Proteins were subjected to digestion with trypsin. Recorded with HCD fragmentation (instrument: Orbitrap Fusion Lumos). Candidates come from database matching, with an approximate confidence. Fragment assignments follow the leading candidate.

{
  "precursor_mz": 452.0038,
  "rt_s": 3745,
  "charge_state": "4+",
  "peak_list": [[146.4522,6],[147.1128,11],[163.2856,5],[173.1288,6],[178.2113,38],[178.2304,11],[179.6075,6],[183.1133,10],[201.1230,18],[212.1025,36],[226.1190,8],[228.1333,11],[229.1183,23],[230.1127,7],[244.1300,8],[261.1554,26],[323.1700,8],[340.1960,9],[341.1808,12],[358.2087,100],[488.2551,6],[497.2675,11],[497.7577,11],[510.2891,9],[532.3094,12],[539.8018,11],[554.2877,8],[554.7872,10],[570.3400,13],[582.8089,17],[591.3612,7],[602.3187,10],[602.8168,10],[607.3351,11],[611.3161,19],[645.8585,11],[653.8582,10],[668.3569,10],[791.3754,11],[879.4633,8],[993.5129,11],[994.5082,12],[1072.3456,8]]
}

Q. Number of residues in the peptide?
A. 15 amino acid residues.

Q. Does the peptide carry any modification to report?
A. Yes (a diglycine remnant of ubiquitin on K5).

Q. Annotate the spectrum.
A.
* 147.1128 = y_1
* 261.1554 = y_2
* 358.2087 = y_3
* 179.6075 = y_3++
* 229.1183 = b_2
* 994.5082 = b_8
* 497.7577 = b_8++
* 554.2877 = b_9++
* 611.3161 = b_10++
* 244.1300 = y_2-NH3
* 340.1960 = y_3-H2O
* 341.1808 = y_3-NH3
* 201.1230 = a_2
* 212.1025 = int. PN
* 228.1333 = int. IN
* 554.7872 = b_9++ iso1

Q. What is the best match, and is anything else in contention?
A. LDSGK[GG]ELHINLIPNK (99%)

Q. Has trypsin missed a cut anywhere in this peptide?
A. None were missed.